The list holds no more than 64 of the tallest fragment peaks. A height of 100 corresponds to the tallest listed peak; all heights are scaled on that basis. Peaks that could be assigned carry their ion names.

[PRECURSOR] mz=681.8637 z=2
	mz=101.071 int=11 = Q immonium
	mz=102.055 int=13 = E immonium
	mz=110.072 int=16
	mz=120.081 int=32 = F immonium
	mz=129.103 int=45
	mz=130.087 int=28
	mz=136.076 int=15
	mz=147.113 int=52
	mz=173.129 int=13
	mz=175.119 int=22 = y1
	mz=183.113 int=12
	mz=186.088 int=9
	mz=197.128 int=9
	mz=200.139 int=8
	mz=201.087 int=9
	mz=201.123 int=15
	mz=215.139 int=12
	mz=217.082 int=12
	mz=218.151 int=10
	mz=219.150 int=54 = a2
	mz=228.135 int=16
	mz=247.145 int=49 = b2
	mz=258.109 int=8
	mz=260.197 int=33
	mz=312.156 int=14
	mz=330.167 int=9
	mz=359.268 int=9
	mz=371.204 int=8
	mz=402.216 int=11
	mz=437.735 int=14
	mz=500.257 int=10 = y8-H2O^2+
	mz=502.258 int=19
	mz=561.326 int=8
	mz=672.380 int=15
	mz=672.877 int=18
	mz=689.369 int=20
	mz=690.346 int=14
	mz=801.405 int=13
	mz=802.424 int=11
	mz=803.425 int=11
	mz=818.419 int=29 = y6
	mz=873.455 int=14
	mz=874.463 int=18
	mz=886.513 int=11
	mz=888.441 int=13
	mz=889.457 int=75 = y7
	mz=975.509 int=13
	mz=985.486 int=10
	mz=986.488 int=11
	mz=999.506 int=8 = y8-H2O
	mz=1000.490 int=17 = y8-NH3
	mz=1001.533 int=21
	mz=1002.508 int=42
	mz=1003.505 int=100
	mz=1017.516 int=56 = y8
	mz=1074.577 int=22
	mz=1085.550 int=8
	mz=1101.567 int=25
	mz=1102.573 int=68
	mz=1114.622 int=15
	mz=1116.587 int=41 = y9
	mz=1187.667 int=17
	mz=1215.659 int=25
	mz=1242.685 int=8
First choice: VFVQAEQC[Carbamidomethyl]LIR
Confidence: almost certain, 99%
Calculated mass: 1361.7126 Da
Precursor error: +0.2 ppm
Explained intensity: 30%
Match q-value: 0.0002
Source protein: ATP-dependent transcriptional regulator (VC_A0051, Q9KNB4)
Protein positions: 38-48
Species: Vibrio cholerae
Precursor neutral mass: 1361.713 Da
Order not shown by the fragments: V1-F2, E6-I10
Another precursor seems to contribute: ISELTEEQIDQLRDGVAK, charge 3, m/z 682.02; its peaks: 147.113 = y1, 201.123 = b2, 218.151 = y2, 330.167 = b3, 886.513 = y8, 1001.533 = y9, 1114.622 = y10, 1242.685 = y11

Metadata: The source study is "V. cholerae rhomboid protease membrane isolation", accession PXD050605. The sample originates from Vibrio cholerae O1 biovar El Tor str. N16961. The sample: strain: N16961; material: membrane fraction; fraction: gel band 10. Proteins were proteolysed with trypsin. Data were collected on Orbitrap Fusion Lumos.